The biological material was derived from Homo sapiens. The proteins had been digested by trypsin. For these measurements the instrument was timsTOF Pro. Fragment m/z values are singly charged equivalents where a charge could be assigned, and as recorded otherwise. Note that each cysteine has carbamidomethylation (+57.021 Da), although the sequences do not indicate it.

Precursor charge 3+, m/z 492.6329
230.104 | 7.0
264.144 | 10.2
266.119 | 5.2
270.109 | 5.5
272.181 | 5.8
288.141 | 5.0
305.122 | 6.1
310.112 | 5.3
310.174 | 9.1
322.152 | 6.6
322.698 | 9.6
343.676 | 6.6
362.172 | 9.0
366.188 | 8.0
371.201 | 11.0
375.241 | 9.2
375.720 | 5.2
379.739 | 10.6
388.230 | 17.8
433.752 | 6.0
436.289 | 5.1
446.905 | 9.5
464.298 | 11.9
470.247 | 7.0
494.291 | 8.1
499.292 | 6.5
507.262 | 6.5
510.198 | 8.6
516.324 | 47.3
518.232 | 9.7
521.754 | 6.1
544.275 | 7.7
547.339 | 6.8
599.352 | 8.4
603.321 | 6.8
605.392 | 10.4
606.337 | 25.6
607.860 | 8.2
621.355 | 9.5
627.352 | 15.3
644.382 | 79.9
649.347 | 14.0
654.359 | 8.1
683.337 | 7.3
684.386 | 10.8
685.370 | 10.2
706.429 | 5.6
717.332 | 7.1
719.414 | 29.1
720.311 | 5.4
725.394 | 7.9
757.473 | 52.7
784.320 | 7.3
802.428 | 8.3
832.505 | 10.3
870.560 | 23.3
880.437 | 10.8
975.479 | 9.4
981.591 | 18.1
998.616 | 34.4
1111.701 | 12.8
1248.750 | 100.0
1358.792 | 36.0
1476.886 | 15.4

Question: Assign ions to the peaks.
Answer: 388.23 (y3 +NVR) | 516.32 (y4 +K) | 644.38 (y5 +Q) | 322.70 (y5++) | 757.47 (y6 +L) | 870.56 (y7 +L) | 998.62 (y8 +Q) | 1111.70 (y9 +I) | 1248.75 (y10 +H) | 606.34 (b5) | 719.41 (b6 +L) | 832.51 (b7 +L) | 371.20 (y3-NH3) | 499.29 (y4-NH3) | 627.35 (y5-NH3) | 981.59 (y8-NH3)

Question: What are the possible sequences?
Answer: VQHIQLLQKNVR (99%)

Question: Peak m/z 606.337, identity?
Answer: It is b5 at m/z 606.337: the first 5 residues (VQHIQ), charge 1+.